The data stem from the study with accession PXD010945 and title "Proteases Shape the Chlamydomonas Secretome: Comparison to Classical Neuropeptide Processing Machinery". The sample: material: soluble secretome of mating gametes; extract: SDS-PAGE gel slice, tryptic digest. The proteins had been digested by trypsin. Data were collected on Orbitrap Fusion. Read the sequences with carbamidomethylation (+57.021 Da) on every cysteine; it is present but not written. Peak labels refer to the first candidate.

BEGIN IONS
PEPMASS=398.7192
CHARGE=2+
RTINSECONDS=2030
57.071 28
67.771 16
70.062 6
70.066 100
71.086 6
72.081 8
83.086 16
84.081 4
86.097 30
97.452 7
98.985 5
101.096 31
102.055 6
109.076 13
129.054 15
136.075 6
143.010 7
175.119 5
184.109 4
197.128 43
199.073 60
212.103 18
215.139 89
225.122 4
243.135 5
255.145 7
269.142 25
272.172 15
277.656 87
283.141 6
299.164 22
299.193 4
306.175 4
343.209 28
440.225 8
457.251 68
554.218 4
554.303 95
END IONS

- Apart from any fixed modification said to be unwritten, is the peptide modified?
  No modification to report.

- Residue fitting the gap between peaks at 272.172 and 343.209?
  Here the gap is 71.037, a match for alanine (A) with its residue mass of 71.037.

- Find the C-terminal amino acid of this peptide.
  Arginine, symbol R.

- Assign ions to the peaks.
  - y1, 175.119
- y2, 272.172
- y3, 343.209
- y4, 457.251
- y5, 554.303
- y5(2+), 277.656
- b2, 243.135
- y2-NH3, 255.145
- y4-NH3, 440.225
- y5-NH3(2+), 269.142
- b2-H2O, 225.122
- a1, 102.055
- a2, 215.139
- int(PN-CO), 184.109
- int(PN), 212.103
- int(PNA), 283.141
- imm(P), 70.066
- imm(L/I), 86.097

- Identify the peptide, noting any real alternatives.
  ELPNAPR [0.99]